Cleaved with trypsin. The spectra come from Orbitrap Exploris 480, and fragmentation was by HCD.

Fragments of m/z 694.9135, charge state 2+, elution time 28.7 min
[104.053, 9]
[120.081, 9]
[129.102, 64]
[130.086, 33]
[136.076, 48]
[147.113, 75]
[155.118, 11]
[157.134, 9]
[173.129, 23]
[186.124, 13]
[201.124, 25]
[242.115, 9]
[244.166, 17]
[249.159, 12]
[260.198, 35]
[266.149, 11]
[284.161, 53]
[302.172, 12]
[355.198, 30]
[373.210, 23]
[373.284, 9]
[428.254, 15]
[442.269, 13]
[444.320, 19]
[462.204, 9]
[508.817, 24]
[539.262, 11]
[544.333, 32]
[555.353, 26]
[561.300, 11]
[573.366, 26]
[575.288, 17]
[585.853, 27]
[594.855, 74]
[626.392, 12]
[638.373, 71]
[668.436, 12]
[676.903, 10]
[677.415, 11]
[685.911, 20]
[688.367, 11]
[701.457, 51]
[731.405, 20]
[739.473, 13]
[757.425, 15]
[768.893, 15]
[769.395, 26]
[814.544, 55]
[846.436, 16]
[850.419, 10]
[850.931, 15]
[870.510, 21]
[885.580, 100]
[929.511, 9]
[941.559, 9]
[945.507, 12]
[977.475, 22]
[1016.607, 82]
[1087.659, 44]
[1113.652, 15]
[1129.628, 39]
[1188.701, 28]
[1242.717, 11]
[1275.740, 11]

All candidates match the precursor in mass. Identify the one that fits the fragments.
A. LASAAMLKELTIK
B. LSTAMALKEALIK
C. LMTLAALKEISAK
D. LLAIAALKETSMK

Answer B: LSTAMALKEALIK. Matched fragment ions of the b and y series: 6 for A, 23 for B, 4 for C and 4 for D.

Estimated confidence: 0.99
Peak assignments:
104.053	M immonium
129.102	y1-H2O
130.086	y1-NH3
147.113	y1
173.129	a2
201.124	b2
260.198	y2
284.161	b3-H2O
302.172	b3
355.198	b4-H2O
373.210	b4
373.284	y3
442.269	int ALKE
444.320	y4
508.817	y9^2
544.333	y10^2
555.353	y5-H2O
573.366	y5
575.288	b6
585.853	y11-H2O^2
594.855	y11^2
638.373	y12^2
685.911	precursor-H2O^2
688.367	b7
701.457	y6
814.544	y7
885.580	y8
945.507	b9
1087.659	y10
1129.628	b11
1188.701	y11
1242.717	b12
1275.740	y12